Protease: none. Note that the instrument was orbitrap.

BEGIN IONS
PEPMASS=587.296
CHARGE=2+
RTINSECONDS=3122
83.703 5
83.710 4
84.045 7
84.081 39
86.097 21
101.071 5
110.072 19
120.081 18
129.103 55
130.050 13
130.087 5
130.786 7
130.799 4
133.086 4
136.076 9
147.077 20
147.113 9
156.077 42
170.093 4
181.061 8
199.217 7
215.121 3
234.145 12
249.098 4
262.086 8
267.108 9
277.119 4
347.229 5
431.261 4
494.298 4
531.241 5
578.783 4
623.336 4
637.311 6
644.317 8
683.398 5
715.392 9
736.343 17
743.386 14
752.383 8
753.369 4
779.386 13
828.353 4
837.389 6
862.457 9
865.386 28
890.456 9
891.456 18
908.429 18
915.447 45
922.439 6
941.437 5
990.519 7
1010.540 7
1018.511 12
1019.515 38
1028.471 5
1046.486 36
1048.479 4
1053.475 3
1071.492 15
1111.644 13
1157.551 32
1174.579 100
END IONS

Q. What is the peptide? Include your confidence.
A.
1. RIMENVFQH	0.95

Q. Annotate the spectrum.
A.
- 156.08: y1
- 86.10: immonium L/I
- 110.07: immonium H
- 120.08: immonium F
- 743.39: b6
- 1018.51: b8
- 715.39: a6
- 862.46: a7
- 890.46: b7
- 267.11: y2-17
- 644.32: b5
- 84.05: immonium E-18
- 990.52: a8
- 101.07: immonium Q
- 578.78: precursor-17^2+

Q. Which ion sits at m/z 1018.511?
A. The peak at m/z 1018.511 is the ion b8, which here means the first 8 residues (RIMENVFQ), charge 1+.

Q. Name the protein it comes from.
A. Terminal uridylyltransferase 7 (TUT7, Q5VYS8), residues 321 to 329.

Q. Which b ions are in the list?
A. b5, b6, b7 and b8.